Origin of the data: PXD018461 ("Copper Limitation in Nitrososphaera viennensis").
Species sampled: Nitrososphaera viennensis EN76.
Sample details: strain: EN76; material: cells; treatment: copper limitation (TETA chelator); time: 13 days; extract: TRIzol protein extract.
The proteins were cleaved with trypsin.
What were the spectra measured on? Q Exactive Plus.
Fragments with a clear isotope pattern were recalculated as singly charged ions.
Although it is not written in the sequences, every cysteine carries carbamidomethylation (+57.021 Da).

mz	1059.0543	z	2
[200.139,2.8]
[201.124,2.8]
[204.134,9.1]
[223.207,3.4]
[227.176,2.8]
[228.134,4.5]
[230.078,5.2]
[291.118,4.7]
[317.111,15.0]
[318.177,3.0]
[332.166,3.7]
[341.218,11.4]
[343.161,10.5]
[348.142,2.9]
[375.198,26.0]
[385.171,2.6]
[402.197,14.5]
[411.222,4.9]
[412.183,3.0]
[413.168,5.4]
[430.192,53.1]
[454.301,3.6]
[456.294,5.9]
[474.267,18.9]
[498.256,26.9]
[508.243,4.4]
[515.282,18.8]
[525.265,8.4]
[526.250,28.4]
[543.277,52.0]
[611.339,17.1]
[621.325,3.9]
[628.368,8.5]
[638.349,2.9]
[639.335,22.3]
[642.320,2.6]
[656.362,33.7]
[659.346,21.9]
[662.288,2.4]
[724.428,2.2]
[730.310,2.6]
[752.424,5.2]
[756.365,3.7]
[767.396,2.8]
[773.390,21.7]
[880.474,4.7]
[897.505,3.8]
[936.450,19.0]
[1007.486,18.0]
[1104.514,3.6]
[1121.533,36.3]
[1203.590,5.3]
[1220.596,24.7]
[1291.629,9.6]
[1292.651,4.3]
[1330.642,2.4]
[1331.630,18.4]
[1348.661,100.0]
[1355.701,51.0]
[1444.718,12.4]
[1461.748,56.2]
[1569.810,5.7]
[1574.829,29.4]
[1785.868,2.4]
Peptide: ISDNLLLGAVNAYNGQVGNGK (confidence 99%)
Mods: none
Monoisotopic mass: 2116.0913 Da
Intensity explained: 82%
Cleavages seen: 16 of 20
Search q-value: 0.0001
Protein: Aconitate hydratase (aco, A0A060HP07)
Residues: 596-616
Organism: Nitrososphaera viennensis
Measured neutral mass: 2116.094 Da
Annotation:
200.139	int(NL-CO)
201.124	b2
204.134	y2
227.176	int(LL)
228.134	int(NL)
230.078	int(DN)
317.111	int(SDN)
318.177	y3
341.218	int(NLL)
343.161	int(DNL)
375.198	y4
402.197	a4
412.183	b4-H2O
413.168	b4-NH3
430.192	b4
454.301	int(NLLL)
474.267	y5
515.282	a5
525.265	b5-H2O
526.250	b5-NH3
543.277	b5
628.368	a6
638.349	b6-H2O
639.335	b6-NH3
642.320	y7-NH3
656.362	b6
659.346	y7
752.424	b7-NH3
756.365	y8-NH3
773.390	y8
880.474	b9-NH3
897.505	b9
936.450	y9
1007.486	y10
1104.514	y11-NH3
1121.533	y11
1220.596	y12
1291.629	y13
1331.630	y14-NH3
1348.661	y14
1444.718	y15-NH3
1461.748	y15
1574.829	y16